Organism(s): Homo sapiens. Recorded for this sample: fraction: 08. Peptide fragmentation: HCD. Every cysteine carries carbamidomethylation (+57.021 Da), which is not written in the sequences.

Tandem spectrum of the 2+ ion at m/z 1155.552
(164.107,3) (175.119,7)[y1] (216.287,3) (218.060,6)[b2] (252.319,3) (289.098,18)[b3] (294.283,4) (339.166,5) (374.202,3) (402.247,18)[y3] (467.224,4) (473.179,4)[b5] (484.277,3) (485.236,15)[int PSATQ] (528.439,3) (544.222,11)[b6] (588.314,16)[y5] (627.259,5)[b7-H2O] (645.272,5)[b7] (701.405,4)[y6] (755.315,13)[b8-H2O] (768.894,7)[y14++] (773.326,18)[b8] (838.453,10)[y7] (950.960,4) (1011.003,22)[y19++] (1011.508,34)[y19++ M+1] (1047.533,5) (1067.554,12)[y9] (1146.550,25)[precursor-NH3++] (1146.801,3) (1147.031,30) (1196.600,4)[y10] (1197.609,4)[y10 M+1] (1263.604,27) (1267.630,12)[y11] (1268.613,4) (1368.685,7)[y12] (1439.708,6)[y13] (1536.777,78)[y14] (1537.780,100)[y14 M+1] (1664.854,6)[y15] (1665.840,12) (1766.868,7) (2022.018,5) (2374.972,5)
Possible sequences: {"CGAPSATQPATAETQHIADQVR isolated at M+1": "90%"}
Modified residues: only the fixed ones
Chemical formula: C94H153N31O35S
From protein: Cystatin-B (CSTB, P04080)
Protein positions: 3-24
Protein's organism: Homo sapiens
Precursor neutral mass: 2309.089 Da (M+1 peak)